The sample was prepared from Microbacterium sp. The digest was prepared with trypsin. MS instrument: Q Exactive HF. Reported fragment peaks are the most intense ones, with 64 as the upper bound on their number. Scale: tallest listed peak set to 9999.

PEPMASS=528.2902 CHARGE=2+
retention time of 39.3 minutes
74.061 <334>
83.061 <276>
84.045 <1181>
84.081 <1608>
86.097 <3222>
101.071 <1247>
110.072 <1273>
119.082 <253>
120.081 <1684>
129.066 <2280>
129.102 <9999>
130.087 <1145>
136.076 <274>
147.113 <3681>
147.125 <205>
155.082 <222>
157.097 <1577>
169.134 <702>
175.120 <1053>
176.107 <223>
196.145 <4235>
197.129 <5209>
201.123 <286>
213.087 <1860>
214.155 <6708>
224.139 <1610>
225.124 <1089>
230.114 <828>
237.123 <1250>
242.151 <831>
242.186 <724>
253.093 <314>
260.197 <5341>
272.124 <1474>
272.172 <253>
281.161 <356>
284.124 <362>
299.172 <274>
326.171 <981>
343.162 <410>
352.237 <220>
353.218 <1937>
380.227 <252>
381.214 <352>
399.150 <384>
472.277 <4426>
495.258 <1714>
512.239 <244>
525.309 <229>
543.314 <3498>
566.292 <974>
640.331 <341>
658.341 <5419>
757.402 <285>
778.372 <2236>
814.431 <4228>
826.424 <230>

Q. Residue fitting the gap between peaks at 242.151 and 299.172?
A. Taking the difference yields 57.021, in agreement with glycine (G), residue mass 57.021.

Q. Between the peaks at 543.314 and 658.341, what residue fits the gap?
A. A gap of 115.027 fits aspartate (D), residue mass 115.027.

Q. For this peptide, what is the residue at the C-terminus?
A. K (lysine).

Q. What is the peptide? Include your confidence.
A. QIGVDAPDLK (confident)

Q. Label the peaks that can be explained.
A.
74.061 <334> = unassigned
83.061 <276> = unassigned
84.045 <1181> = Imm-Q-NH3
84.081 <1608> = Imm-K-NH3
86.097 <3222> = Imm-L/I
101.071 <1247> = a(1)
110.072 <1273> = unassigned
119.082 <253> = unassigned
120.081 <1684> = unassigned
129.066 <2280> = unassigned
129.102 <9999> = y(1)-H2O
130.087 <1145> = y(1)-NH3
136.076 <274> = unassigned
147.113 <3681> = y(1)
147.125 <205> = unassigned
155.082 <222> = unassigned
157.097 <1577> = int(GV)
169.134 <702> = unassigned
175.120 <1053> = unassigned
176.107 <223> = unassigned
196.145 <4235> = unassigned
197.129 <5209> = unassigned
201.123 <286> = unassigned
213.087 <1860> = int(PD)
214.155 <6708> = a(2)
224.139 <1610> = b(2)-H2O
225.124 <1089> = b(2)-NH3
230.114 <828> = unassigned
237.123 <1250> = unassigned
242.151 <831> = b(2)
242.186 <724> = y(2)-H2O
253.093 <314> = unassigned
260.197 <5341> = y(2)
272.124 <1474> = int(GVD)
272.172 <253> = unassigned
281.161 <356> = b(3)-H2O
284.124 <362> = int(DAP)
299.172 <274> = b(3)
326.171 <981> = int(PDL)
343.162 <410> = int(GVDA)
352.237 <220> = unassigned
353.218 <1937> = unassigned
380.227 <252> = b(4)-H2O
381.214 <352> = b(4)-NH3
399.150 <384> = int(DAPD)
472.277 <4426> = y(4)
495.258 <1714> = b(5)-H2O
512.239 <244> = unassigned
525.309 <229> = unassigned
543.314 <3498> = y(5)
566.292 <974> = b(6)-H2O
640.331 <341> = y(6)-H2O
658.341 <5419> = y(6)
757.402 <285> = y(7)
778.372 <2236> = b(8)-H2O
814.431 <4228> = y(8)
826.424 <230> = unassigned

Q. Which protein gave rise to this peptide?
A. ATP-dependent zinc metalloprotease FtsH (ftsH, A0A147EZ63, Microbacterium testaceum), residues 328 to 337; it is shared, with other genes numbering 2.

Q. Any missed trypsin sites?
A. No, none.

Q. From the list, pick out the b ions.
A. b2 and b3.

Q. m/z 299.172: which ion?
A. Peak at m/z 299.172, assigned b(3): the first 3 residues (QIG), charge 1+.